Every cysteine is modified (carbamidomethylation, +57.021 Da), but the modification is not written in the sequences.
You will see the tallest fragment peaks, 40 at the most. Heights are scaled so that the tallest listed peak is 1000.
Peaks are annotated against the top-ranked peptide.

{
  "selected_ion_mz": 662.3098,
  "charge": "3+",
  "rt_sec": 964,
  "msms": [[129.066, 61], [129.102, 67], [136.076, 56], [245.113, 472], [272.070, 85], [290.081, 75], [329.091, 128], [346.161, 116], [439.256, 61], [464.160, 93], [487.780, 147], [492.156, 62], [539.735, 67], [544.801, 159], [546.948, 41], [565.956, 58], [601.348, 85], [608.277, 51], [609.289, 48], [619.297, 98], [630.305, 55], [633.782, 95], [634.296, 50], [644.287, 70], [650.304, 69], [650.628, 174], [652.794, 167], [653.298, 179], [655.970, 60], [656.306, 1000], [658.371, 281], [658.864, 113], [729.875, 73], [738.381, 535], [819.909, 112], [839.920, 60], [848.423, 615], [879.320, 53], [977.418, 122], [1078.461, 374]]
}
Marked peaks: y1-H2O (129.102) | Imm-Y (136.076) | b2-H2O (272.070) | b2 (290.081) | b3-H2O (329.091) | y7^2 (439.256) | y8^2 (487.780) | b4-H2O (492.156) | y9^2 (544.801) | y13^3 (546.948) | y10^2 (601.348) | y15^3 (619.297) | precursor-H2O^3 (656.306) | y11^2 (658.371) | y12-NH3^2 (729.875) | y12^2 (738.381) | y13^2 (819.909) | y14-NH3^2 (839.920) | y14^2 (848.423) | b7-H2O (879.320)
Proposed peptide: ECGYCNINPHHSKQLK (0.99)
Chemical formula: C83H129N27O26S2
Monoisotopic mass: 1983.9043 Da
Share of listed intensity explained: 60%
Bond coverage: 9 of 15

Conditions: The sample: run type: standard. How were the ions fragmented? By HCD. The sample consists of synthetic peptides.